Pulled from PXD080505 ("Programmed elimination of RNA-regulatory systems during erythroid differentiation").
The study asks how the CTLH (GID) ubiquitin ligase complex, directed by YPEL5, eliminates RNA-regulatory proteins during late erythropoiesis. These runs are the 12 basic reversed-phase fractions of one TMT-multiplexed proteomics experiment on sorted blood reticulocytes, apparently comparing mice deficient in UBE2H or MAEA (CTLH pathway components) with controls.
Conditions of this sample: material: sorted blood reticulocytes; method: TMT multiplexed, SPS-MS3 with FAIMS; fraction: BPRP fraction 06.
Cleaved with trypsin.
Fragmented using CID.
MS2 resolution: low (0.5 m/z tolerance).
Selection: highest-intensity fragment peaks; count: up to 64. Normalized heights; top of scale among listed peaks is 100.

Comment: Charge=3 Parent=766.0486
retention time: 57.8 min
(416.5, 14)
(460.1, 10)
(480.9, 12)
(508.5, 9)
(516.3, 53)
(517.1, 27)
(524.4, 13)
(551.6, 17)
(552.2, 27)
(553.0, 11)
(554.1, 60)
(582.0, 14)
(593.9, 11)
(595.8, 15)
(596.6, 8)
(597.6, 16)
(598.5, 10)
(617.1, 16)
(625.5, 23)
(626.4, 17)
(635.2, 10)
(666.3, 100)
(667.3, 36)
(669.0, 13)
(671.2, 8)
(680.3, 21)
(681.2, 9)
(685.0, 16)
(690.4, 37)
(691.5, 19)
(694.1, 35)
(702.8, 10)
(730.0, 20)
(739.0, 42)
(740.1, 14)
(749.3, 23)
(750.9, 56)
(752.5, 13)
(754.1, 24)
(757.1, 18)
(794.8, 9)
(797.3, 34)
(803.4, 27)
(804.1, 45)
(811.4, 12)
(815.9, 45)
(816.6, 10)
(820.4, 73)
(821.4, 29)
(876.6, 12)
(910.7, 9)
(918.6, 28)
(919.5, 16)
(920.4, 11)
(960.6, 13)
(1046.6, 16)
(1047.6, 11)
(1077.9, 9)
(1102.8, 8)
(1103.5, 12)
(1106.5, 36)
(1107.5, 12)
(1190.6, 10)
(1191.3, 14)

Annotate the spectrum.
- 666.3: y5+
- 797.3: y6+ +M
- 1106.5: y9+ +PVL
- 554.1: y9++
- 690.4: y12++ +EGS
- 739.0: y13++ +P
- 749.3: b5+
- 820.4: b6+ +A
- 1103.5: b9+ +PEG
- 1190.6: b10+ +S
- 595.8: b10++
- 694.1: b12++ +PV
- 750.9: b13++ +L
- 815.9: b14++ +M
- 552.2: b9++ or y4-NH3+
- 667.3: y5+ M+1
- 821.4: b6+ M+1
- 1107.5: y9+ M+1

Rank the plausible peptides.
1. [TMT6plex]-PSTAYAPEGSPVLMPAYC[Carbamidomethyl]R	99%

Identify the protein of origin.
Oxaloacetate tautomerase FAHD1, mitochondrial (Fahd1, Q8R0F8, Mus musculus), residues 45 to 63.